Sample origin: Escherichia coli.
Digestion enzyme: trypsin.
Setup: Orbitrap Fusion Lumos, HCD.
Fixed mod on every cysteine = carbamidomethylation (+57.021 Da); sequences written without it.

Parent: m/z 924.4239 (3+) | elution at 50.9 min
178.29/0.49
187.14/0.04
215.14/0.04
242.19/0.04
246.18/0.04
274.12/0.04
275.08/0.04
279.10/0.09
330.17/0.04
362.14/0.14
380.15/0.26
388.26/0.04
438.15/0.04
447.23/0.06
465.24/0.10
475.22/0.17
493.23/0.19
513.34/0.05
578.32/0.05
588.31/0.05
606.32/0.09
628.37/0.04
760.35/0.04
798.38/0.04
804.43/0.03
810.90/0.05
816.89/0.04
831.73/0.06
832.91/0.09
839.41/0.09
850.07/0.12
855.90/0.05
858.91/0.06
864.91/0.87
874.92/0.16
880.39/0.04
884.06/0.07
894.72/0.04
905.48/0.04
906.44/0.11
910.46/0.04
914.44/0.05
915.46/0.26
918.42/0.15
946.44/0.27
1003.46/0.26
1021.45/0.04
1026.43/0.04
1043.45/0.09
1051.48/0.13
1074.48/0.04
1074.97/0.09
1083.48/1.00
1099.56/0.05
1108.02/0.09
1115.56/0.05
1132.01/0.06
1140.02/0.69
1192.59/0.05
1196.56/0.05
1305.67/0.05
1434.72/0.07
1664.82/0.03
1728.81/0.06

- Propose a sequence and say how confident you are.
  YDTIICNYPNGDM[Oxidation]VGHTGVMEAAVK
Confidence in the match: 99%

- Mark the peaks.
  187.14 int(TI-28), 215.14 int(TI), 246.18 y2, 274.12 int(IC), 275.08 int(CN), 279.10 b2, 330.17 int(DTI), 362.14 b3-18, 380.15 b3, 388.26 y4, 438.15 int(CNY), 465.24 a4, 475.22 b4-18, 493.23 b4, 578.32 a5, 588.31 b5-18, 606.32 b5, 804.43 y8, 831.73 y23^3, 832.91 y17-64^2, 855.90 y17-18^2, 864.91 y17^2, 880.39 b7, 905.48 y9, 914.44 y18-64^2, 918.42 p-18^3, 946.44 y18^2, 1003.46 y19^2, 1026.43 b8-17, 1043.45 b8, 1051.48 y20-64^2, 1074.48 y20-18^2, 1074.97 y20-17^2, 1083.48 y20^2, 1099.56 y11, 1108.02 y21-64^2, 1140.02 y21^2, 1196.56 y22^2, 1664.82 y17-64, 1728.81 y17